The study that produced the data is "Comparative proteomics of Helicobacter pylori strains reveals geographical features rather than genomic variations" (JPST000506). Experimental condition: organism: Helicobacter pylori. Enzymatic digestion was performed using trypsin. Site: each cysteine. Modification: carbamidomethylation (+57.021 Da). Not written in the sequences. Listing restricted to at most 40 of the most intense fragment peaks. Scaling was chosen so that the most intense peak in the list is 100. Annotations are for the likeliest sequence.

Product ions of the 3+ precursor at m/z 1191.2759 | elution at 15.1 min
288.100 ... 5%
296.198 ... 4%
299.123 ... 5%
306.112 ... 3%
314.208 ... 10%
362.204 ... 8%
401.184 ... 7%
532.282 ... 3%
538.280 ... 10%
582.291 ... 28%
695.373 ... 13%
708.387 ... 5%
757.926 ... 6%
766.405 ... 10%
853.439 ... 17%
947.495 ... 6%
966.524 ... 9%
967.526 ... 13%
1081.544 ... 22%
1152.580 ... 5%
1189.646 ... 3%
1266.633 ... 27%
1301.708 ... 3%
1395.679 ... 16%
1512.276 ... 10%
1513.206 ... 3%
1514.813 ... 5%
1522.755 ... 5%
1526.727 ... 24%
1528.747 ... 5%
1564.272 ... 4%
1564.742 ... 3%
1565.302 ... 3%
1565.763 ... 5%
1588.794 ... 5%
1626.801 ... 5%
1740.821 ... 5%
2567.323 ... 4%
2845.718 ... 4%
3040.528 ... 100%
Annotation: 362.204 -> y4, 582.291 -> y6 +GY, 695.373 -> y7 +L, 766.405 -> y8 +A, 853.439 -> y9 +S, 966.524 -> y10 +L, 1081.544 -> y11 +D, 1152.580 -> y12 +A, 1266.633 -> y13 +N, 1395.679 -> y14 +E, 1526.727 -> y15 +M, 3040.528 -> y30, 1564.272 -> y31^2 +S, 314.208 -> b3 +IIS, 532.282 -> b5 +MS, 1512.276 -> y30-NH3^2, 296.198 -> b3-H2O, 708.387 -> b7-H2O, 1588.794 -> b16-H2O, 288.100 -> internal SMS-H2O, 306.112 -> internal SMS
Best hit: IISMSPPSSGGTHLIQILNVMENADLSALGYGASK
How sure: strong
Precursor mass error: -0.1 ppm | Matched intensity: 77% | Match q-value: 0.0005 | Precursor neutral mass: 3570.806 Da | Residues whose order the peaks leave open: I1-S3, P6-V20, G30-Y31, G32-K35